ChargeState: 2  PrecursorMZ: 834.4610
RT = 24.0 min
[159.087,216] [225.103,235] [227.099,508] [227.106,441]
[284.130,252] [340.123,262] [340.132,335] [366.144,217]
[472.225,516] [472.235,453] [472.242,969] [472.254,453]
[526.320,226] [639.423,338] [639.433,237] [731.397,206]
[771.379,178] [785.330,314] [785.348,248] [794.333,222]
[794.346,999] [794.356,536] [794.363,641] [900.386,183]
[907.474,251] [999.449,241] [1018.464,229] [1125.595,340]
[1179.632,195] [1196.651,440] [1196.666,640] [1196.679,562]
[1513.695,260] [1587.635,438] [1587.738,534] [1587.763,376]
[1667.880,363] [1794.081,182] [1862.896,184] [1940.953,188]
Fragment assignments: 472.242 is y5, 771.379 is y8 +LDA, 526.320 is b5, 639.423 is b6 +I, 1125.595 is b11, 1196.666 is b12 +A, 1179.632 is b12-NH3, 731.397 is b15-H2O++, 1667.880 is precursor
Proposed peptide: VGKQLISGNLDAPEGGL, probability 90%
Formula: C72H122N20O25 | Error: +11.1 ppm | Intensity explained: 24% | Cleavages seen: 5 of 16 | Protein match: Integrin beta-2 (ITGB2, P05107) | Protein's organism: Homo sapiens | Measured neutral mass: 1666.907 Da

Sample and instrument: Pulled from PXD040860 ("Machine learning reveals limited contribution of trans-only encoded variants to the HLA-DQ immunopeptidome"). Sampled organism(s): Homo sapiens. Recorded for this sample: run type: fraction series; strain: IHW09063; material: HLA-homozygous B lymphoblastoid cells; medium: RPMI with 15% fetal bovine serum and sodium pyruvate; extract: HLA-DQ-bound peptides (SPVL3 antibody affinity eluate); fraction: RP-HPLC fraction 21. The analysis was done without digesting the sample with a protease. What were the spectra measured on? TripleTOF 5600.